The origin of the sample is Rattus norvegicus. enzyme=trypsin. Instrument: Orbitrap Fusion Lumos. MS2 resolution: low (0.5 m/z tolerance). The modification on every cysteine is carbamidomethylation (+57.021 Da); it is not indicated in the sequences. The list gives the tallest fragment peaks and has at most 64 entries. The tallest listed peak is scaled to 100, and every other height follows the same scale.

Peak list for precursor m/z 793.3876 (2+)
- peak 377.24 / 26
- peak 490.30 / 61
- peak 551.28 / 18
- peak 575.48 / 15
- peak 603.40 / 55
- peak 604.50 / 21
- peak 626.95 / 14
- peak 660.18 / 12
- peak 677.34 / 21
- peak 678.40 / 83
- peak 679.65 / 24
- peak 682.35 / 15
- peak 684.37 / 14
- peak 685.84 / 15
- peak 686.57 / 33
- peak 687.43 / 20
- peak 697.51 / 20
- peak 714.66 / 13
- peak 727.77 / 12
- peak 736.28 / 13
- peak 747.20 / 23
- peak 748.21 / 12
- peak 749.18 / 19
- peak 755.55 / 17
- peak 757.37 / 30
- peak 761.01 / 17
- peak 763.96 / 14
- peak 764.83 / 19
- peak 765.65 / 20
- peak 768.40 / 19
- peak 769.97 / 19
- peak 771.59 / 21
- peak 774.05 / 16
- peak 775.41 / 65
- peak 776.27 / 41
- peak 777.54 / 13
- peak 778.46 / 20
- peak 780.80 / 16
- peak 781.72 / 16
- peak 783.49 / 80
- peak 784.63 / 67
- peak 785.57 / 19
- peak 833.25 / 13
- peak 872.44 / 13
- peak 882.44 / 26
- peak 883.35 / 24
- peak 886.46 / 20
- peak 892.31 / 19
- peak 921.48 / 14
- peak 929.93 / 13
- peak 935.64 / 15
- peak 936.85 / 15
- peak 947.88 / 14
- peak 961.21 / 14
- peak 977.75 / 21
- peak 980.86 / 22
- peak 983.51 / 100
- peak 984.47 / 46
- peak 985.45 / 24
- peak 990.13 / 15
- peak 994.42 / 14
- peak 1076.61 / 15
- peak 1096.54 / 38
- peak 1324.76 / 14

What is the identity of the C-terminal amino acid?
Arginine (R).

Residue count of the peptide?
The peptide has 14 residues.

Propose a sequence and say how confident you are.
(pyro)-QHQLITVTMSSDSR
Estimated probability: 99%
Other contenders: nothing close

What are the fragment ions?
377.24 [y3 or b3], 490.30 [b4], 551.28 [y5], 575.48 [a5], 603.40 [b5], 604.50 [b5 13C], 682.35 [y6], 783.49 [y7], 882.44 [y8], 886.46 [b8-H2O], 983.51 [y9], 984.47 [y9 13C], 1096.54 [y10], 1324.76 [b12]